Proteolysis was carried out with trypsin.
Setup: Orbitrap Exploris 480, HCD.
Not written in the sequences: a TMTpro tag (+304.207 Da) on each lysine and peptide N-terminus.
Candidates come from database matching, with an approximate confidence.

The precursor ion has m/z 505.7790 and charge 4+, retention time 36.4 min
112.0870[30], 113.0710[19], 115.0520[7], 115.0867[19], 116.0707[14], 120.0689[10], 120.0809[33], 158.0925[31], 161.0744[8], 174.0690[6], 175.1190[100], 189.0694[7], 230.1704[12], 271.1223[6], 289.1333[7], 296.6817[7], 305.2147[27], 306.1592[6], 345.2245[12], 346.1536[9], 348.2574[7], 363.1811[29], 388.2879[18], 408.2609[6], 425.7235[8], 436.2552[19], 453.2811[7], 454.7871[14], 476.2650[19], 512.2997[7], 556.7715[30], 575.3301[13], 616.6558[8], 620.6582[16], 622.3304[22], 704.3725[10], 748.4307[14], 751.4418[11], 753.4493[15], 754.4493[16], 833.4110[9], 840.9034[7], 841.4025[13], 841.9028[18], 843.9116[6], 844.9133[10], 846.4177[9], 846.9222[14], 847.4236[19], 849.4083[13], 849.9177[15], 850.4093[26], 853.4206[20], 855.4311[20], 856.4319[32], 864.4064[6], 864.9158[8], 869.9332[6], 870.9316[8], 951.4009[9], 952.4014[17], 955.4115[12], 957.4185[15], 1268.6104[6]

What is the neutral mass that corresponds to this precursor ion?
2019.087 Da, from (m/z − 1.00728) × 4.

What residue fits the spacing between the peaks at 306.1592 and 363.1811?
A gap of 57.0219 fits glycine (G), residue mass 57.0215.

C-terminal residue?
R, that is, arginine.

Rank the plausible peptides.
MREEFDKIGMR (high)

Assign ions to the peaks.
112.0870 = immonium R-NH3, 120.0809 = immonium F, 158.0925 = y1-NH3, 175.1190 = y1, 289.1333 = y2-NH3, 296.6817 = b2++, 305.2147 = whole tag, 306.1592 = y2, 346.1536 = y3-NH3, 363.1811 = y3, 408.2609 = a1, 425.7235 = b4++, 436.2552 = b1, 454.7871 = y5++, 476.2650 = y4, 512.2997 = y6++, 556.7715 = b6++, 575.3301 = b2-NH3, 704.3725 = b3-NH3, 833.4110 = b4-NH3

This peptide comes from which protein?
Cleavage and polyadenylation specificity factor subunit 5 (NUDT21, O43809), residues 67 to 77.

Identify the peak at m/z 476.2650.
At m/z 476.2650: y4, corresponding to the last 4 residues (IGMR), charge 1+.